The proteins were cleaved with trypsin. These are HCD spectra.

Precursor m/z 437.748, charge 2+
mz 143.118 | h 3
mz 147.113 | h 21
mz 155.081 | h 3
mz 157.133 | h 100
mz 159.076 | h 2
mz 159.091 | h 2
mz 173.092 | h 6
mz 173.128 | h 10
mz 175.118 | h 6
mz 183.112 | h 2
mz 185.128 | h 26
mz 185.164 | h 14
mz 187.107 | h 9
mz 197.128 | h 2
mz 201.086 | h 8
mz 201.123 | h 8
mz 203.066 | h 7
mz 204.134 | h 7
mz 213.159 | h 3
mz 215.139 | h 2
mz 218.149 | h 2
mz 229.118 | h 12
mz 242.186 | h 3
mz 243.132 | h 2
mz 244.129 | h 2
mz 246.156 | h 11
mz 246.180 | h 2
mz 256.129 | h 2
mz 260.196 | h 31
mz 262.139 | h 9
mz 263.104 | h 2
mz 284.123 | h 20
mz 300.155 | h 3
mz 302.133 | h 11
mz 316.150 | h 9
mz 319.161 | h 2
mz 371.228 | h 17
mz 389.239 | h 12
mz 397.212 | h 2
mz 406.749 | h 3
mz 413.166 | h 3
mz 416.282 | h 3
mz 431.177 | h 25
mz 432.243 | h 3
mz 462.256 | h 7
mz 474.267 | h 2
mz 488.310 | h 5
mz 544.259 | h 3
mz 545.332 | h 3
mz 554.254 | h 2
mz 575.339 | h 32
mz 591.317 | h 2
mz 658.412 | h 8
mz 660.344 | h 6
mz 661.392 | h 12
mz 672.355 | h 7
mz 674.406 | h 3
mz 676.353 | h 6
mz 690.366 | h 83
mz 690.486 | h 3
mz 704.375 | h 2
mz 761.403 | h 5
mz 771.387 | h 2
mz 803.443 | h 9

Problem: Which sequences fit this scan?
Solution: ALDSVELK
Chance of being right: 0.99
Alternative assignments: none in contention

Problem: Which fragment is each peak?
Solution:
a2	157.133
y6	690.366
y5	575.339
y2	260.196
b2	185.128
DSVE internal	431.177
y1	147.113
DSV-H2O internal	284.123
y3-H2O	371.228
y3	389.239
LD internal	229.118
DSV internal	302.133
y7	803.443
SV internal	187.107
LDS internal	316.150
LD-CO internal	201.123
y6-H2O	672.355
DS internal	203.066
y4	488.310
b3	300.155
y2-H2O	242.186
EL internal	243.132
EL-CO internal	215.139